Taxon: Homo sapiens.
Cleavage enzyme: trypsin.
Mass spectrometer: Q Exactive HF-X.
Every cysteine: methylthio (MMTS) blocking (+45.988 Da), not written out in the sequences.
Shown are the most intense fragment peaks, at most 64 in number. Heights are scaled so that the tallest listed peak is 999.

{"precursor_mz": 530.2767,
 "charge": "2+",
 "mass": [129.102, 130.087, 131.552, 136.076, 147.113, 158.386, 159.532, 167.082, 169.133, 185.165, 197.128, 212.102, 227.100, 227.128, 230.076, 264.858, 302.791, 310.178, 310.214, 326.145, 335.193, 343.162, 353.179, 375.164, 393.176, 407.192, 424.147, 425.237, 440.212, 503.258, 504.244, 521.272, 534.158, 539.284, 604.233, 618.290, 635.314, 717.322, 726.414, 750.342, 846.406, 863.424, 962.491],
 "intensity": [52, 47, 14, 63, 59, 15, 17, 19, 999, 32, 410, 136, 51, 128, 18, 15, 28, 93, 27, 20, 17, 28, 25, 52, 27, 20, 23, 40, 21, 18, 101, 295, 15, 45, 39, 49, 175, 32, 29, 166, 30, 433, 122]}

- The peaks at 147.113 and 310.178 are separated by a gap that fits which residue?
  Observed difference: 163.065. Matching residue: tyrosine (Y). Residue mass: 163.063.

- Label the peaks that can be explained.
  - 147.11: y1
- 310.18: y2
- 521.27: y4
- 635.31: y5
- 750.34: y6
- 863.42: y7
- 962.49: y8
- 197.13: b2
- 310.21: b3
- 425.24: b4
- 539.28: b5
- 129.10: y1-18
- 130.09: y1-17
- 407.19: y3-17
- 503.26: y4-18
- 504.24: y4-17
- 618.29: y5-17
- 846.41: y7-17
- 169.13: a2
- 212.10: int(NP)
- 230.08: int(DN)
- 326.15: int(NPN)
- 343.16: int(IDN)
- 375.16: int(PNY)
- 440.21: int(IDNP)
- 136.08: immonium Y

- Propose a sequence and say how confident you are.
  {"PVIDNPNYK": "99%"}